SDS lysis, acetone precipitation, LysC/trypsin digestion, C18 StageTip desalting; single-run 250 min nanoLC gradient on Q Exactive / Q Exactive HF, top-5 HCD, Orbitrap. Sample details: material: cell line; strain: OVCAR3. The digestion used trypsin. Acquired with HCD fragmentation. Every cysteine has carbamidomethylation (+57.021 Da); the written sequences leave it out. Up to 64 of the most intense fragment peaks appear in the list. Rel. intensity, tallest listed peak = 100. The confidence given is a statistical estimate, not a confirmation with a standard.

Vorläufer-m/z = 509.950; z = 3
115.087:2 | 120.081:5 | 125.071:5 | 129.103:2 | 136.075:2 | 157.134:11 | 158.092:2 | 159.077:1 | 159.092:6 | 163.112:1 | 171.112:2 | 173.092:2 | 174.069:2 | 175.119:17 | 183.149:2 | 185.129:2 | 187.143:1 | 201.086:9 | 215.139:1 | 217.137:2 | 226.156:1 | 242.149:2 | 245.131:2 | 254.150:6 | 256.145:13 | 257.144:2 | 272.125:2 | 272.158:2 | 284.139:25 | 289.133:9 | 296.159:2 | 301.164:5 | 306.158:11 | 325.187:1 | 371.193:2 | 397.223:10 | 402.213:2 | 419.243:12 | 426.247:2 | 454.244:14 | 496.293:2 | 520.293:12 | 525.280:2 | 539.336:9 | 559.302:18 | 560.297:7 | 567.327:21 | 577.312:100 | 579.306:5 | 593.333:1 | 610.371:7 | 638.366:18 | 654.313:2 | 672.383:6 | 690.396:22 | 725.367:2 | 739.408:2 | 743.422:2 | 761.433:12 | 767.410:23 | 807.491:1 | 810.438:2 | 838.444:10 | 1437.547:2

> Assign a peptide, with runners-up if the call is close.
PWIGLAEALGTLMR
Confidence in the match: 99%

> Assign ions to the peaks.
157.134 -> int(LA-CO), 158.092 -> y1-NH3, 159.077 -> int(GT), 159.092 -> imm(W), 171.112 -> int(IG), 173.092 -> int(AE-CO), 175.119 -> y1, 185.129 -> int(LA), 187.143 -> int(TL-CO), 201.086 -> int(AE), 215.139 -> int(TL), 217.137 -> int(LM-CO), 242.149 -> int(GLA), 245.131 -> int(LM), 254.150 -> int(LGT-H2O), 256.145 -> a2, 272.125 -> int(AEA), 272.158 -> int(LGT), 284.139 -> b2, 289.133 -> y2-NH3, 306.158 -> y2, 371.193 -> int(GLAE), 397.223 -> b3, 402.213 -> y3-NH3, 419.243 -> y3, 426.247 -> a4, 454.244 -> b4, 520.293 -> y4, 539.336 -> a5, 559.302 -> y5-H2O, 567.327 -> b5, 577.312 -> y5, 610.371 -> a6, 638.366 -> b6, 672.383 -> y6-H2O, 690.396 -> y6, 743.422 -> y7-H2O, 761.433 -> y7, 767.410 -> b7, 838.444 -> b8

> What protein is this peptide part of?
D-3-phosphoglycerate dehydrogenase (PHGDH, O43175), residues 331 to 344.